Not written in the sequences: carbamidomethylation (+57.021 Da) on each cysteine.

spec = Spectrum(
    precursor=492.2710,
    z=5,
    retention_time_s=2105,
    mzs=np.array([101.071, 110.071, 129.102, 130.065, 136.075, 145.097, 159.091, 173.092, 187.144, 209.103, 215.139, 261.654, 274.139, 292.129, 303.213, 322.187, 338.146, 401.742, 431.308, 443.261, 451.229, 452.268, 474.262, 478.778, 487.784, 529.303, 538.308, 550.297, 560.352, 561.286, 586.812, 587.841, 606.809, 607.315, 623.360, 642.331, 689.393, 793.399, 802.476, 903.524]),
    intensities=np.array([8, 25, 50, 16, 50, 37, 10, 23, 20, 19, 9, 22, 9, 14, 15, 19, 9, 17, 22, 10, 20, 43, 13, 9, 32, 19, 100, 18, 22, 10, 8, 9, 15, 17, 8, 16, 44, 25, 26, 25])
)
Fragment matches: 303.213: y2 +RK; 431.308: y3 +K; 560.352: y4 +E; 689.393: y5 +E; 802.476: y6 +L; 401.742: y6^2; 903.524: y7 +T; 452.268: y7^2; 487.784: y8^2 +A; 538.308: y9^2 +T; 587.841: y10^2 +V; 623.360: y11^2 +A; 322.187: b3 +LAH; 451.229: b4 +E; 550.297: b5 +V; 607.315: b6 +G; 793.399: b7 +W; 606.809: b10^2 +KYQ; 642.331: b11^2 +A; 129.102: y1-18; 443.261: y7-18^2; 478.778: y8-18^2; 529.303: y9-18^2; 145.097: int TA-28; 173.092: int TA; 187.144: int TL-28; 209.103: int AH; 215.139: int TL; 274.139: int TAT; 292.129: int YQ; 338.146: int AHE; 101.071: imm(Q); 110.071: imm(H); 136.075: imm(Y); 159.091: imm(W)
What it could be:
- LAHEVGWKYQAVTATLEEKRK (confidence 99%)
Molecular formula: C111H177N31O32 | Explained intensity: 92% | Bond coverage: 15 of 20 | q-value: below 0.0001 | Protein's organism: Homo sapiens | Neutral mass: 2456.319 Da | Residues the ladder does not order: L1-H3, K8-Q10, R20-K21

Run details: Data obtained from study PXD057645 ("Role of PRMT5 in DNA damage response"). This sample is of Homo sapiens origin. The sample: treatment: untreated. Protein digestion was performed with trypsin. Instrument: Orbitrap Exploris 240; fragmentation: HCD.